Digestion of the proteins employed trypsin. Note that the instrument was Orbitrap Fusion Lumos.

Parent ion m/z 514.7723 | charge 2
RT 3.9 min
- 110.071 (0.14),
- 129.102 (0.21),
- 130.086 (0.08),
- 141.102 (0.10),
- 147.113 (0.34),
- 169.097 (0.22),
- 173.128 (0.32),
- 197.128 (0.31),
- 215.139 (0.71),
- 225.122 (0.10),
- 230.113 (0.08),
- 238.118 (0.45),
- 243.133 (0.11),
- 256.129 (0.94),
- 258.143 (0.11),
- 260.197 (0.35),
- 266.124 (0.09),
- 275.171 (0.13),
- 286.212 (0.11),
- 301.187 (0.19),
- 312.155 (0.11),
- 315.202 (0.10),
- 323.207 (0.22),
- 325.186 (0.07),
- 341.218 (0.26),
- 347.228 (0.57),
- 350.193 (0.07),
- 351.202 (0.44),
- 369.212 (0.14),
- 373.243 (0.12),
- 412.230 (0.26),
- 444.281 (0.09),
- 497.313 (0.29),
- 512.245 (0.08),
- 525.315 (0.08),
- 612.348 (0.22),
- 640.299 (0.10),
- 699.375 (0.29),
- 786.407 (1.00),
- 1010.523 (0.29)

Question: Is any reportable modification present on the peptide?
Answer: No reportable modification.

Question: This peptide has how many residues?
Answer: Its length is 9 residues.

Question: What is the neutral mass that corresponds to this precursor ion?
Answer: With 1.00728 as the proton mass, (m/z − 1.00728) × 2 = 1027.530 Da.

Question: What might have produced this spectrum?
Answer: ELSSSLHQK
Match confidence: secure, 99%

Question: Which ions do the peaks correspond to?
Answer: 786.407 (y7), 215.139 (a2), 147.113 (y1), 699.375 (y6), 412.230 (y3), 612.348 (y5), 129.102 (y1-H2O), 110.071 (imm H), 275.171 (y2), 243.133 (b2), 312.155 (b3-H2O), 258.143 (y2-NH3), 225.122 (b2-H2O), 130.086 (y1-NH3), 525.315 (y4), 350.193 (y6^2)

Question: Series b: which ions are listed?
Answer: b2.

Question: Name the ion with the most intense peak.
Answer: m/z 786.407 = y7; the last 7 residues (SSSLHQK), charge 1+.